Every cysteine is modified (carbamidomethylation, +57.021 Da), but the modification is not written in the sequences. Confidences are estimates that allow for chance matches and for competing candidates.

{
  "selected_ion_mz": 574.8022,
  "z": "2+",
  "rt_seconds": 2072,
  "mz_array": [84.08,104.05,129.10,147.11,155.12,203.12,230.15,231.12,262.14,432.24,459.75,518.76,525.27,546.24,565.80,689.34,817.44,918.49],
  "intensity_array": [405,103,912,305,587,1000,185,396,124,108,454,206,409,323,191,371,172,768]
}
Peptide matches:
- VMTKEQGLDK (confidence 99%)
Modified residues: none
Theoretical neutral mass: 1147.5907 Da
Precursor error: -0.8 ppm
Backbone bonds with an ion: 7 of 9
Precursor neutral mass: 1147.590 Da
Order taken from the database: E5-Q6, G7-L8
Assignments: immonium K-NH3 = 84.08; immonium M = 104.05; y1-H2O = 129.10; y1 = 147.11; a2 = 203.12; internal TK = 230.15; b2 = 231.12; y2 = 262.14; y4 = 432.24; y8(2+) = 459.75; y9(2+) = 525.27; parent-H2O(2+) = 565.80; y6 = 689.34; y7 = 817.44; y8 = 918.49

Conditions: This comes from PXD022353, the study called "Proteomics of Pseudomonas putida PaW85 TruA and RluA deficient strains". The biological source of the sample is Pseudomonas putida KT2440. The sample: strain: PaW85 (KT2440 isogenic); material: whole cells; genotype: rluA deletion; medium: M9 glucose + casamino acids; time: mid-log phase. Digestion: trypsin. Mass spectrometer used: LTQ Orbitrap XL.